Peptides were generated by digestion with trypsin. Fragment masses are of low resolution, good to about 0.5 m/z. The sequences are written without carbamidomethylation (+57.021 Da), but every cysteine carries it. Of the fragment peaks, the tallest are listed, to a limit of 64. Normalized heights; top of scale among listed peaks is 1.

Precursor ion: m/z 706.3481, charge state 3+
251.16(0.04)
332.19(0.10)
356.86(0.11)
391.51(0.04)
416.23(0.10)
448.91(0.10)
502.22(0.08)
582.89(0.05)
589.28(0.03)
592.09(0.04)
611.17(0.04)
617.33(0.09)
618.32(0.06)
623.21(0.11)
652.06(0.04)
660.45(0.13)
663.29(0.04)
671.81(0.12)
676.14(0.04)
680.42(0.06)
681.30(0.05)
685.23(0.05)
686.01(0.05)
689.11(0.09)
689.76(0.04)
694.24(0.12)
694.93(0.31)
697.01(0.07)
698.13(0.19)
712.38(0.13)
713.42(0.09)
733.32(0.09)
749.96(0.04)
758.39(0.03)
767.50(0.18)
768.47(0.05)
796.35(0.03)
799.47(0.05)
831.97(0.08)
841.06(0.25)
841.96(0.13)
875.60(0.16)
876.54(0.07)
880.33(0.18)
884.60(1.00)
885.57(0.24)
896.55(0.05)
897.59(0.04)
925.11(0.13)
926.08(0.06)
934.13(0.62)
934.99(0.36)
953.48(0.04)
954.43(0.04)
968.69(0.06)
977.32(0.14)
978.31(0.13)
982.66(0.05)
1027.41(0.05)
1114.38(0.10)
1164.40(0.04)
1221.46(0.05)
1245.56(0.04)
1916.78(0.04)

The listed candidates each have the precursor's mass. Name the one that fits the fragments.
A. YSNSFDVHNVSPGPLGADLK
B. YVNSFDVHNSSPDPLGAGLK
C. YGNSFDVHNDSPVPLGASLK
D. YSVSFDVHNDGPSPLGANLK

Pick D, YSVSFDVHNDGPSPLGANLK. Matched ions (b and y): 7 for A, 3 for B, 5 for C and 20 for D.

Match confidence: 99%
Peak identities:
- b2, 251.16
- b3-H2O, 332.19
- y7++, 356.86
- y9++, 448.91
- y5, 502.22
- y12++, 592.09
- b11++, 611.17
- y18-H2O+++ or y18-NH3+++, 617.33
- y18+++, 623.21
- y13++, 660.45
- b13-H2O++ or y7-H2O, 694.24
- y7, 712.38
- y15-H2O++, 758.39
- y15++, 767.50
- y8, 799.47
- y16-H2O++, 831.97
- y16++, 841.06
- y17-H2O++, 875.60
- y17++, 884.60
- y9, 896.55
- y18-H2O++, 925.11
- y18++, 934.13
- y10, 953.48
- y19-H2O++, 968.69
- b10, 1164.40
- b11, 1221.46